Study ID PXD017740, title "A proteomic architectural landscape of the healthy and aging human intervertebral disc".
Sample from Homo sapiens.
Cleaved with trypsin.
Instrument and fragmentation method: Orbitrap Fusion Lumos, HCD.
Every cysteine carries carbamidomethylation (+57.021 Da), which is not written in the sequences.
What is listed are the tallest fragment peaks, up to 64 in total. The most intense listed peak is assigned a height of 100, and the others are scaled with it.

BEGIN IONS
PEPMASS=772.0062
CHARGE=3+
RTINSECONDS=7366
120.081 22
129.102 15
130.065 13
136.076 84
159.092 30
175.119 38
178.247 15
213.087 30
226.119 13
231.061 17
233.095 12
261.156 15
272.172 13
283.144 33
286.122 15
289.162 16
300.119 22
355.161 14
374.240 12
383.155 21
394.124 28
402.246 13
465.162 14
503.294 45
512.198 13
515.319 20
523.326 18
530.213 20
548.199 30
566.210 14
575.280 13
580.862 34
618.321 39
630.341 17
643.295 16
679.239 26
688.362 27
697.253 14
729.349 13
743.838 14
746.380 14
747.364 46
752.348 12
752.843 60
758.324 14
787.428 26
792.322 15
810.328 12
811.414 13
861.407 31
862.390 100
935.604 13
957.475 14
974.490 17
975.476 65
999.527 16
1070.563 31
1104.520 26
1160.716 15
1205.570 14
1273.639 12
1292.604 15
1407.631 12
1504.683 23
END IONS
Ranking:
1. N(+0.98)DYATMLPDSTEIDQ(+0.98)DTINR, 0.98
Theoretical neutral mass: 2312.9955 Da; Mass error: +0.6 ppm; Explained intensity: 60%; Cleavages seen: 18 of 19; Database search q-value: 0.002; Protein: Collagen alpha-2(VI) chain (COL6A2, P12110); Residues: 214-233; Measured neutral mass: 2312.997 Da
Fragment ions: 175.119 = y(1); 289.162 = y(2); 402.246 = y(3); 503.294 = y(4); 618.321 = y(5); 747.364 = y(6); 862.390 = y(7); 975.476 = y(8); 1104.520 = y(9); 1205.570 = y(10); 1292.604 = y(11); 1407.631 = y(12); 1504.683 = y(13); 752.843 = y(13)++; 231.061 = b(2); 394.124 = b(3); 465.162 = b(4); 566.210 = b(5); 697.253 = b(6); 810.328 = b(7); 729.349 = y(6)-H2O; 743.838 = y(13)-H2O++; 548.199 = b(5)-H2O; 679.239 = b(6)-H2O; 792.322 = b(7)-H2O; 213.087 = internal-PD; 233.095 = internal-TM; 300.119 = internal-PDS; 530.213 = internal-PDSTE; 643.295 = internal-PDSTEI; 136.076 = imm(Y)